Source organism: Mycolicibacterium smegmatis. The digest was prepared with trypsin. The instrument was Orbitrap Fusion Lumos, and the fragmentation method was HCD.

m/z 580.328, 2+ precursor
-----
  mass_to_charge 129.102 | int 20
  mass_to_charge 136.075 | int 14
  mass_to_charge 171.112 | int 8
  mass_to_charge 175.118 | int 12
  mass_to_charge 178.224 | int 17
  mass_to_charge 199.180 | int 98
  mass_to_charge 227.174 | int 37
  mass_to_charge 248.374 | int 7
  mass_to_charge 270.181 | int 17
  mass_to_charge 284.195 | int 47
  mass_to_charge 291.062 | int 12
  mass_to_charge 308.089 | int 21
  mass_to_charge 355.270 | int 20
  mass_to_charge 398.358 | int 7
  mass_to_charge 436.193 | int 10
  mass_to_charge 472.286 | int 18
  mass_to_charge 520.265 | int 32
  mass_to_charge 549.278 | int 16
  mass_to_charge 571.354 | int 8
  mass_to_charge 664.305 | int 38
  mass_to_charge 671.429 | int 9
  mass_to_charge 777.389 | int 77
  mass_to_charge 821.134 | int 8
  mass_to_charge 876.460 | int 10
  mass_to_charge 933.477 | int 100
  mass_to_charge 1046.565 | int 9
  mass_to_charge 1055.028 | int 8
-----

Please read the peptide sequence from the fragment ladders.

Precursor neutral mass is 1158.641 Da (m/z 580.328, charge state 2+).

y series (read from the C-terminus; start 19.018, water plus a proton):
y1 175.118: +156.100 = R
y3 436.193: +261.075 = tentatively C(+57.02) + T, or M(+15.99) + N, order unknown
y4 549.278: +113.085 = L/I
y5 664.305: +115.027 = D
y6 777.389: +113.084 = L/I
y7 876.460: +99.071 = V
y8 933.477: +57.017 = G
y9 1046.565: +113.088 = L/I
Step from the last y ion to MH+: 113.08 = L/I

b series read N-terminus first; origin at a proton (1.007):
b2 227.174: +226.167 = perhaps L/I + L/I
b3 284.195: +57.021 = G

Partial sequence: LLGVLDL<gap 261.075>R. Each L may be isoleucine.

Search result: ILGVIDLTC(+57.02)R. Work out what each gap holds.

TC(+57.02) accounts for the 261.075 gap (calc. 261.078).
The peptide's calculated mass is 1158.643 Da.

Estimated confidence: confident
Peak labels:
171.112 internal LG
175.118 y1
199.180 a2
227.174 b2
270.181 internal LGV
284.195 b3
436.193 y3
549.278 y4
664.305 y5
777.389 y6
876.460 y7
933.477 y8
1046.565 y9